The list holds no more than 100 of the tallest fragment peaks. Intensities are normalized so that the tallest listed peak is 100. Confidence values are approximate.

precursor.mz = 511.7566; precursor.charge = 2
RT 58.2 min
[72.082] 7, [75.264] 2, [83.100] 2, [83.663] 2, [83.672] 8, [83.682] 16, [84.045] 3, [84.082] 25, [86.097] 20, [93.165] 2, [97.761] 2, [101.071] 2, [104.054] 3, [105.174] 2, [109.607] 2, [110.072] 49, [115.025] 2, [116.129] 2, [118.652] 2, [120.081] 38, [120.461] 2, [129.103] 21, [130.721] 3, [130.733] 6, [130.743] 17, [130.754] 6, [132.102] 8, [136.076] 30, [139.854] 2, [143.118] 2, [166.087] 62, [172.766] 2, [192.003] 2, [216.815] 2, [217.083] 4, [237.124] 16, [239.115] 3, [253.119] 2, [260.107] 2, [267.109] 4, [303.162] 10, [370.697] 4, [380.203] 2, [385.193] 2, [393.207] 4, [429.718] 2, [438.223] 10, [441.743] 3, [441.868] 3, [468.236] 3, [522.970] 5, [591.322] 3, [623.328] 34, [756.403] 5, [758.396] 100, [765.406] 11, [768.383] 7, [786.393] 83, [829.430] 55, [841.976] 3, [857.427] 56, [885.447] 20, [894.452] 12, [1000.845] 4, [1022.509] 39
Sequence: HERLSYAF (99%)
Theoretical neutral mass: 1021.4981 Da
Matched intensity: 73%
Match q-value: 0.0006
Precursor neutral mass: 1021.499 Da
Assigned peaks: 84.045 (immonium E-18), 86.097 (immonium L/I), 110.072 (immonium H), 120.081 (immonium F), 136.076 (immonium Y), 166.087 (y1), 237.124 (y2), 239.115 (a2), 267.109 (b2), 303.162 (b5-18^2), 623.328 (b5), 756.403 (y6), 758.396 (a6), 768.383 (b6-18), 786.393 (b6), 829.430 (a7), 857.427 (b7), 885.447 (y7), 1022.509 (prec)

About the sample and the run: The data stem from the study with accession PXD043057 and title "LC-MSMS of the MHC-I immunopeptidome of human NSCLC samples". The biological material was derived from Homo sapiens. The sample: material: lung tumor tissue; clinical group: non-small cell lung carcinoma; extract: MHC class I immunoprecipitation (W6/32), eluted peptides. No protease was added before measurement. Note that the instrument was orbitrap.